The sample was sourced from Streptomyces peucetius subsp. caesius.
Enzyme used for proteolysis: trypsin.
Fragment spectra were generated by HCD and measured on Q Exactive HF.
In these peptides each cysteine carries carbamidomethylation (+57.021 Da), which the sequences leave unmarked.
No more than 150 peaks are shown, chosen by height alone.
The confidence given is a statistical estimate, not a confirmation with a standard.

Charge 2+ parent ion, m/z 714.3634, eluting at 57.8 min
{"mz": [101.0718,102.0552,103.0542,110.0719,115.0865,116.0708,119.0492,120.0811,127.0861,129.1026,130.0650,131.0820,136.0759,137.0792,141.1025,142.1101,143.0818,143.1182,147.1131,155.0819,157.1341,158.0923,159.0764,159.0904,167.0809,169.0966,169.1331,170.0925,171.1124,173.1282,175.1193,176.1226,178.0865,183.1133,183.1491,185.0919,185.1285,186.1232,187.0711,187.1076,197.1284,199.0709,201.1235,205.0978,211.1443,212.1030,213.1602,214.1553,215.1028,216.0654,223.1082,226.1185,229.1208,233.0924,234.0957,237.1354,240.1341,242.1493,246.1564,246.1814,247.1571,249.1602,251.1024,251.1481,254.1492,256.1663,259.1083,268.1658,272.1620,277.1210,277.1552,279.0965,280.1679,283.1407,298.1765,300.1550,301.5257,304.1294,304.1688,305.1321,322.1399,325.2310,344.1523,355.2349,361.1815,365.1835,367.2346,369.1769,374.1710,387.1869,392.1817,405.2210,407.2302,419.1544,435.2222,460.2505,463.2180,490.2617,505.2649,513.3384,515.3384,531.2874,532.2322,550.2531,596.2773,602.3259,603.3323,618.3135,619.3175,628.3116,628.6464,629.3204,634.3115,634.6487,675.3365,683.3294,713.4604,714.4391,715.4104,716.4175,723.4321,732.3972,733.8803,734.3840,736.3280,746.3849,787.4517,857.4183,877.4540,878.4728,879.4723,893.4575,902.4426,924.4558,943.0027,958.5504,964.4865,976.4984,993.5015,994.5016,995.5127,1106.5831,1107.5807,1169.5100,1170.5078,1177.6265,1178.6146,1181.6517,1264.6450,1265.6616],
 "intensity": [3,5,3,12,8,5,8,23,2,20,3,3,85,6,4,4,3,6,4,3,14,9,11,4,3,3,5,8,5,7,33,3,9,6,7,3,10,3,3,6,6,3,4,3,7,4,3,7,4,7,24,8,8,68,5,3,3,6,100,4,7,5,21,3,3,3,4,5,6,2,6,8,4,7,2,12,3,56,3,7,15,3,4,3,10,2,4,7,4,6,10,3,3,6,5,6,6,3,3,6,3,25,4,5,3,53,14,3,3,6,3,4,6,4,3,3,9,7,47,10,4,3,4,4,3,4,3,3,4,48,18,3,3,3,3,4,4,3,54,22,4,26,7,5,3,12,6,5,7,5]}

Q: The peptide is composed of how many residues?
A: 13 residues in total.

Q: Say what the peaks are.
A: 115.0865 -> int AA-CO, 131.0820 -> int SA-CO, 136.0759 -> Y immonium, 137.0792 -> Y immonium M+1, 143.0818 -> int AA, 143.1182 -> int AV-CO, 157.1341 -> int AL-CO, 158.0923 -> y1-NH3, 159.0764 -> int SA, 171.1124 -> int AV, 175.1193 -> y1, 176.1226 -> y1 M+1, 185.1285 -> int AL, 187.0711 -> int DA, 187.1076 -> int VD-CO, 215.1028 -> int VD, 223.1082 -> a2, 233.0924 -> b2-H2O, 234.0957 -> b2-H2O M+1, 242.1493 -> int AAV, 246.1564 -> y2, 247.1571 -> y2 M+1, 249.1602 -> int YL-CO, 251.1024 -> b2, 254.1492 -> int SAL-H2O, 256.1663 -> int LAA, 272.1620 -> int SAL, 277.1552 -> int YL, 279.0965 -> int DY, 300.1550 -> int ALD, 304.1294 -> b3-H2O, 305.1321 -> b3-H2O M+1, 322.1399 -> b3, 344.1523 -> y3-NH3, 355.2349 -> int LAAV, 361.1815 -> y3, 387.1869 -> int SALD, 392.1817 -> int LDY, 407.2302 -> a4, 435.2222 -> b4, 460.2505 -> y4, 463.2180 -> int ALDY, 505.2649 -> int LDYL, 531.2874 -> y5, 550.2531 -> b5, 602.3259 -> y6, 603.3323 -> y6 M+1, 878.4728 -> y8, 879.4723 -> y8 M+1, 993.5015 -> y9, 994.5016 -> y9 M+1, 995.5127 -> y9 M+2, 1106.5831 -> y10, 1107.5807 -> y10 M+1, 1177.6265 -> y11, 1264.6450 -> y12

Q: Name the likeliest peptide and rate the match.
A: YSALDYLAAVDAR
ID confidence: near certain, 99%

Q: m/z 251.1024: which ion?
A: Ion: b2. m/z: 251.1024. Corresponds to the first 2 residues (YS), charge 1+.